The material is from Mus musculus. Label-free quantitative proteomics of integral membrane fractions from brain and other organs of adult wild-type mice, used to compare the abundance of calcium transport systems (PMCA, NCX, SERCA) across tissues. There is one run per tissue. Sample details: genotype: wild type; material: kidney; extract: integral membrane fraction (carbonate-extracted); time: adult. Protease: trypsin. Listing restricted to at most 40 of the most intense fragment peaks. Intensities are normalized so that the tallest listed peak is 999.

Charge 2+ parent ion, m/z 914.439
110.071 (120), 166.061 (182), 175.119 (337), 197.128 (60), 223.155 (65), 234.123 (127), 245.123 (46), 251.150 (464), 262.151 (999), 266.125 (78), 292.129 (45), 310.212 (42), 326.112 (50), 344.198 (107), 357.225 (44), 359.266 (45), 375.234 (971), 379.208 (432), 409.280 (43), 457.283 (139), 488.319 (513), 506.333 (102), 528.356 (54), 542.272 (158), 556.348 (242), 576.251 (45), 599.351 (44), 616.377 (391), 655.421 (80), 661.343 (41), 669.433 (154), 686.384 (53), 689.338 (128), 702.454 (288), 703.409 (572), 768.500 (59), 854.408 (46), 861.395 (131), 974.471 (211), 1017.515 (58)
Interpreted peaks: 262.151 y2, 375.234 y3, 703.409 y6, 488.319 y4, 251.150 b2, 379.208 b3, 616.377 y5, 175.119 y1, 974.471 b8, 542.272 b4, 861.395 b7, 689.338 b5, 110.071 H immonium, 266.125 int. HQ, 223.155 a2, 686.384 y6-NH3, 245.123 y2-NH3, 854.408 y7, 292.129 int. QY, 599.351 y5-NH3, 357.225 y3-H2O, 661.343 a5
Suggested sequence: IHQYFGDLC(triox)SQLLSR (very likely)
Modifications: trioxidation on C9
Elemental formula: C79H122N22O26S
Calculated mass: 1826.8621 Da
Intensity explained: 76%
Cleavages seen: 12 of 14
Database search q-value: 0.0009
Observed mass: 1826.863 Da
Order not fixed by the main ion series: I1-H2, G6-D7